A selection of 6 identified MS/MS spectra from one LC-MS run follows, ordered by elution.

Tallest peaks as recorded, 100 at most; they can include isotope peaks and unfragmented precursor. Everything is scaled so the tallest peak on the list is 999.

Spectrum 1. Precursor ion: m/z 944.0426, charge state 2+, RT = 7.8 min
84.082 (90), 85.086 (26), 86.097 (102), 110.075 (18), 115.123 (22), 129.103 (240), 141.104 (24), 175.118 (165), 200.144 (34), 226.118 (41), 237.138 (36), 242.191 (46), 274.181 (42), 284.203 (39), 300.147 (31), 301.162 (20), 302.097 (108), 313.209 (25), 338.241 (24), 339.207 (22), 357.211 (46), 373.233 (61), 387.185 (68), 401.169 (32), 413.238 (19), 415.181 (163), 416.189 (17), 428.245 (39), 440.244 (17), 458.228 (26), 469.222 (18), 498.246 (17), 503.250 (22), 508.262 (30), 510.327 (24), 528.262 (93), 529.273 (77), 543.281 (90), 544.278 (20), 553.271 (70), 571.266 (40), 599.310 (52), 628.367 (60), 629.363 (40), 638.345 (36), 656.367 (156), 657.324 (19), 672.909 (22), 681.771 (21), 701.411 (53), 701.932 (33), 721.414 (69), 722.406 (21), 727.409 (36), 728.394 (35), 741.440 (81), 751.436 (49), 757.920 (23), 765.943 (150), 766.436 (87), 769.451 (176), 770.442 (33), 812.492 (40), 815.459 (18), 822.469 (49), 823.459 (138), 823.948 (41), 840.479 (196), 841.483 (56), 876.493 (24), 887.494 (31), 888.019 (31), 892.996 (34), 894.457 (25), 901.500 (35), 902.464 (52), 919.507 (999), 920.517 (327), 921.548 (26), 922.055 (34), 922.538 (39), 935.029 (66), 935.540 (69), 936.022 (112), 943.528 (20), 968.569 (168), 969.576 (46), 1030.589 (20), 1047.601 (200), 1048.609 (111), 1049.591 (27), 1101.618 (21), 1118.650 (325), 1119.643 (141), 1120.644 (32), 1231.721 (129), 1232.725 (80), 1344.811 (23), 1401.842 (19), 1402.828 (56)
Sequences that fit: {"LKDEGLIAKPTPNHVVR": 0.99}
Assignments: y1 = 175.118 | y2 = 274.181 | y4 = 510.327 | y6 = 721.414 | y7 = 822.469 | y8 = 919.507 | y9 = 1047.601 | y10 = 1118.650 | y11 = 1231.721 | y12 = 1344.811 | y12++ = 672.909 | y13 = 1401.842 | y13++ = 701.411 | y14++ = 765.943 | y15++ = 823.459 | y16++ = 887.494 | b2 = 242.191 | b3 = 357.211 | b5 = 543.281 | b6 = 656.367 | b7 = 769.451 | b8 = 840.479 | b9 = 968.569 | b14++ = 757.920 | y8-H2O = 901.500 | y8-NH3 = 902.464 | y9-NH3 = 1030.589 | y10-NH3 = 1101.618 | b3-H2O = 339.207 | b4-NH3 = 469.222 | b6-H2O = 638.345 | b7-H2O = 751.436 | a6 = 628.367 | a7 = 741.440 | a8 = 812.492 | precursor-H2O++ = 935.029 | int. HV = 237.138 | int. DEG = 302.097 | int. EGLI = 413.238 | int. DEGL = 415.181 | imm K-NH3 = 84.082 | imm L/I = 86.097 | int. DEGL isotope = 416.189 | b5 isotope = 544.278 | a6 isotope = 629.363 | y6 isotope = 722.406 | y14++ isotope = 766.436 | b7 isotope = 770.442 | y15++ isotope = 823.948 | b8 isotope = 841.483 | y8 isotope = 920.517 | precursor-H2O++ isotope = 935.540 | b9 isotope = 969.576 | y9 isotope = 1048.609 | y10 isotope = 1119.643 | y10 2nd isotope = 1120.644 | y11 isotope = 1232.725

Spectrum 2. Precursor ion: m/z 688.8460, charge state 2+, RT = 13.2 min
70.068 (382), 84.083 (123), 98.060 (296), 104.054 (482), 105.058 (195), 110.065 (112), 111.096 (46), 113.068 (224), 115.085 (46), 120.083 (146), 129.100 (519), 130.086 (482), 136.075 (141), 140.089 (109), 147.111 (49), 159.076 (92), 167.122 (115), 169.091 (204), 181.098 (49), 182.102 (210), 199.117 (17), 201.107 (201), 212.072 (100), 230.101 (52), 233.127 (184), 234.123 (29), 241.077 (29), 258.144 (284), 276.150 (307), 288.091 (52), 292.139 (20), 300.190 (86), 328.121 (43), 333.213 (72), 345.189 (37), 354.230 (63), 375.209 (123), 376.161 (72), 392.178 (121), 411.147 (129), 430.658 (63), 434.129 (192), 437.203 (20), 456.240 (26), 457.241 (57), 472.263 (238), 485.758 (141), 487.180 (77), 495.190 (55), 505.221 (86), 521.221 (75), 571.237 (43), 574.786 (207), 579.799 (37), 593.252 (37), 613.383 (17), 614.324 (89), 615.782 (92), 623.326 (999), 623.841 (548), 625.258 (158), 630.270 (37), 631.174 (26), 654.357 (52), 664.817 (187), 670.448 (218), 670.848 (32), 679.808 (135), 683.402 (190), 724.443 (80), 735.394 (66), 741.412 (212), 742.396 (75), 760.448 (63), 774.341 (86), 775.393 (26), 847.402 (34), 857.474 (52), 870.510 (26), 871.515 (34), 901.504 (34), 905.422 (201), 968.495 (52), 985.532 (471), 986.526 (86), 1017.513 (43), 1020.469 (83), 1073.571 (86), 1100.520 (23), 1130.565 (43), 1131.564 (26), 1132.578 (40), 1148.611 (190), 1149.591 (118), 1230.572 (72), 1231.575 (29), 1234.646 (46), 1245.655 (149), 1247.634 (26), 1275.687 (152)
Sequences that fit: {"MPYDELRPVEK": 0.99}
Assignments: y1 = 147.111 | y2 = 276.150 | y3 = 375.209 | y4 = 472.263 | y7 = 870.510 | y8 = 985.532 | y9 = 1148.611 | y9++ = 574.786 | y10 = 1245.655 | y10++ = 623.326 | b3 = 392.178 | b7 = 905.422 | b10 = 1230.572 | b10++ = 615.782 | y1-H2O = 129.100 | y1-NH3 = 130.086 | y2-H2O = 258.144 | y6-NH3 = 724.443 | y8-NH3 = 968.495 | y9-H2O = 1130.565 | y10-H2O++ = 614.324 | a2 = 201.107 | int. YDEL = 521.221 | imm K-NH3 = 84.083 | imm M = 104.054 | imm Y = 136.075 | y8 isotope = 986.526 | y9-H2O isotope = 1131.564 | b10 isotope = 1231.575

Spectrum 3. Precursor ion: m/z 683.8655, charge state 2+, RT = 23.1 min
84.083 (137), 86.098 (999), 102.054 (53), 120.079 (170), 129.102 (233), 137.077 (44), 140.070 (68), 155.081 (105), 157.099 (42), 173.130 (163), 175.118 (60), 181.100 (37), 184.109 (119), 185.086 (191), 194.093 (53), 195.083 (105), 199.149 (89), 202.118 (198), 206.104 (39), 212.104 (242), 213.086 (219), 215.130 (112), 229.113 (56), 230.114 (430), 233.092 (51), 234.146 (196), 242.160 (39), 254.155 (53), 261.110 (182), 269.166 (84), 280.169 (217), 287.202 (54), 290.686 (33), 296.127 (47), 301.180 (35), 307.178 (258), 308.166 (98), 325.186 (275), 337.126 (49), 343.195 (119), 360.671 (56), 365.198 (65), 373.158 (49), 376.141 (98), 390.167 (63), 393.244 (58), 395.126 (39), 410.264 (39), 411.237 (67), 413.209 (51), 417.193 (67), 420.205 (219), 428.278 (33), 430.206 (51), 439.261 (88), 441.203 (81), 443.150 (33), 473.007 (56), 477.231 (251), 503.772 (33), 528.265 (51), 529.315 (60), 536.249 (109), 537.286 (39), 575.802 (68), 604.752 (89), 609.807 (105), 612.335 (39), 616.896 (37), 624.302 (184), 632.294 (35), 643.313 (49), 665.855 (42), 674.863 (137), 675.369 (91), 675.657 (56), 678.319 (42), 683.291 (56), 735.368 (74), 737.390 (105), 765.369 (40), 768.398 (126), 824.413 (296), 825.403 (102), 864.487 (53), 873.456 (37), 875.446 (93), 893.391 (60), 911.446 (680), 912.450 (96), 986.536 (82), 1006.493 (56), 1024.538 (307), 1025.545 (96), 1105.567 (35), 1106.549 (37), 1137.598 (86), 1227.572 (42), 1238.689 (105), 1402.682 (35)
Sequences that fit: {"QTIISSLFGGESK": 0.99}
Assignments: y2 = 234.146 | y4 = 420.205 | y5 = 477.231 | y6 = 624.302 | y7 = 737.390 | y8 = 824.413 | y9 = 911.446 | y10 = 1024.538 | y11 = 1137.598 | y12 = 1238.689 | b2 = 230.114 | b3 = 343.195 | y1-H2O = 129.102 | y7-NH3++ = 360.671 | y10-H2O = 1006.493 | y10-H2O++ = 503.772 | b2-H2O = 212.104 | b2-NH3 = 213.086 | b3-H2O = 325.186 | b4-NH3 = 439.261 | b6-H2O = 612.335 | b8-NH3 = 873.456 | b10-H2O = 986.536 | a2 = 202.118 | precursor-H2O++ = 674.863 | imm K-NH3 = 84.083 | imm L/I = 86.098 | imm E = 102.054 | imm F = 120.079 | precursor-H2O++ isotope = 675.369 | y8 isotope = 825.403 | y9 isotope = 912.450 | y10 isotope = 1025.545

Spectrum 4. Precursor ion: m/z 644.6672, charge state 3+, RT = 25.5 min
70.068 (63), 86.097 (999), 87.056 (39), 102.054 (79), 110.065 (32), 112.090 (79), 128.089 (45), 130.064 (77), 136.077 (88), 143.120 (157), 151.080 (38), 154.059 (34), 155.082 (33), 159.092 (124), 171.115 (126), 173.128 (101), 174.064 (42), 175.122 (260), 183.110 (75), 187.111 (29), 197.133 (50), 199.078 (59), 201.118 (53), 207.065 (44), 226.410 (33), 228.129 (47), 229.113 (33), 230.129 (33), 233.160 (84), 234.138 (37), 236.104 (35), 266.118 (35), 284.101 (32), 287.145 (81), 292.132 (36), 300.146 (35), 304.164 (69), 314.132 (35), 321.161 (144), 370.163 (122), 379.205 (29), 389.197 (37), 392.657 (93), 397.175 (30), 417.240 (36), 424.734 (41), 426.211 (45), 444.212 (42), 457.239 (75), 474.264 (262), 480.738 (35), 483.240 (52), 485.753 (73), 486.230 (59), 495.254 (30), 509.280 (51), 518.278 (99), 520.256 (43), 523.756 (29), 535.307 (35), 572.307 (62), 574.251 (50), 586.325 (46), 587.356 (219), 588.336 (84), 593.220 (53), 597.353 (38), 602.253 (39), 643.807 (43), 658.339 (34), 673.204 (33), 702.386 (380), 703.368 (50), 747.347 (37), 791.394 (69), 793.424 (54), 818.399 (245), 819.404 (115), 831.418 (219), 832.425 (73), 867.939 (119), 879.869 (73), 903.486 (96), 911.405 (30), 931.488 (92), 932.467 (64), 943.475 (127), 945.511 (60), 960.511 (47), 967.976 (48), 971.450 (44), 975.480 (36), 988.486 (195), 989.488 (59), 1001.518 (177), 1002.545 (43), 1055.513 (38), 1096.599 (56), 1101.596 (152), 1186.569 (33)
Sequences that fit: {"RPYTWNLGLEDIGIER": 0.99}
Assignments: y1 = 175.122 | y2 = 304.164 | y4 = 474.264 | y5 = 587.356 | y6 = 702.386 | y7 = 831.418 | y9 = 1001.518 | b4 = 518.278 | b6 = 818.399 | b7 = 931.488 | b9 = 1101.596 | y4-NH3 = 457.239 | y10-H2O = 1096.599 | b8-H2O++ = 485.753 | a7 = 903.486 | int. LG-CO = 143.120 | int. LG = 171.115 | imm P = 70.068 | imm L/I = 86.097 | imm N = 87.056 | imm E = 102.054 | imm R-NH3 = 112.090 | imm Y = 136.077 | imm W = 159.092 | b6 isotope = 819.404 | y7 isotope = 832.425

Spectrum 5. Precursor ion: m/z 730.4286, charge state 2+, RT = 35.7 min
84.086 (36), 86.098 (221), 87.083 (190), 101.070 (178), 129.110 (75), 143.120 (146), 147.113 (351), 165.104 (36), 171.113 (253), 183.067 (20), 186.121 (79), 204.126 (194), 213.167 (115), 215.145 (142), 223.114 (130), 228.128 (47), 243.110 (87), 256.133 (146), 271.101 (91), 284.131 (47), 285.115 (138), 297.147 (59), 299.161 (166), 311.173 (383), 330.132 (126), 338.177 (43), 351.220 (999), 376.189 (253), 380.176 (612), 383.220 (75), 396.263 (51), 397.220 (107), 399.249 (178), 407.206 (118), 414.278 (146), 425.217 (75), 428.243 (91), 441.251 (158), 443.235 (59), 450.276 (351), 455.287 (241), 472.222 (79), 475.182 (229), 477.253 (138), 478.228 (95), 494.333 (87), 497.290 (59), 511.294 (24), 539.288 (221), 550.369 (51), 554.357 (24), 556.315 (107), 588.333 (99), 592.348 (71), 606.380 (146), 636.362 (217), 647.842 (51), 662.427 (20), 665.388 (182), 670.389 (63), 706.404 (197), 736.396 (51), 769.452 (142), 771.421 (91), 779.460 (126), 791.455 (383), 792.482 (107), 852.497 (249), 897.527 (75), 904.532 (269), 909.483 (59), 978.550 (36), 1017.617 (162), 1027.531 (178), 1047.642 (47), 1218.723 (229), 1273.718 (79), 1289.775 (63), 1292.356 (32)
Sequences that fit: {"LGANSLLELVVFGK": 0.99}
Assignments: y1 = 147.113 | y4 = 450.276 | y6 = 662.427 | y7 = 791.455 | y8 = 904.532 | y9 = 1017.617 | y11 = 1218.723 | y12 = 1289.775 | b2 = 171.113 | b5 = 443.235 | b6 = 556.315 | y2-H2O = 186.121 | y12-H2O++ = 636.362 | y13-NH3++ = 665.388 | b4-H2O = 338.177 | b5-H2O = 425.217 | b6-NH3 = 539.288 | a2 = 143.120 | int. GAN = 243.110 | int. LELV = 455.287 | imm L/I = 86.098

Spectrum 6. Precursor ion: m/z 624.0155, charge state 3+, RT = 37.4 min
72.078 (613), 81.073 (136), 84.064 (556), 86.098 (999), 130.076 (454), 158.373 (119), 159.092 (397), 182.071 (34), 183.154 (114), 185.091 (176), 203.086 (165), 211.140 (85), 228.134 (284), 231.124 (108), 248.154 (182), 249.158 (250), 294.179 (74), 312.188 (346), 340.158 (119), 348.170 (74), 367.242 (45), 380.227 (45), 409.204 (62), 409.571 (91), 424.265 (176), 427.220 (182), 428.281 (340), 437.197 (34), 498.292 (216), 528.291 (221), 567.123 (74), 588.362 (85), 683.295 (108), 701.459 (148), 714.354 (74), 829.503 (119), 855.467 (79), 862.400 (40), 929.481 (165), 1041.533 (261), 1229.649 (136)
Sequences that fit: {"ITDPLTDVWQIINITK": 0.90}
Assignments: y2 = 248.154 | y5 = 588.362 | y6 = 701.459 | y7 = 829.503 | y10 = 1229.649 | b4 = 427.220 | b8 = 855.467 | b9 = 1041.533 | y2-NH3 = 231.124 | b4-H2O = 409.204 | int. PL = 211.140 | int. IN = 228.134 | int. PLT-H2O = 294.179 | int. PLT = 312.188 | imm V = 72.078 | imm L/I = 86.098 | imm W = 159.092

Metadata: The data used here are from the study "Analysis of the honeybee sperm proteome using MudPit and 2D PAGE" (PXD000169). This one is from Apis mellifera. Conditions of this sample: material: sperm; time: adult male, 2-3 weeks after emergence; method: MudPIT, strong cation exchange then C18, Agilent QTOF. Digestion protease: trypsin.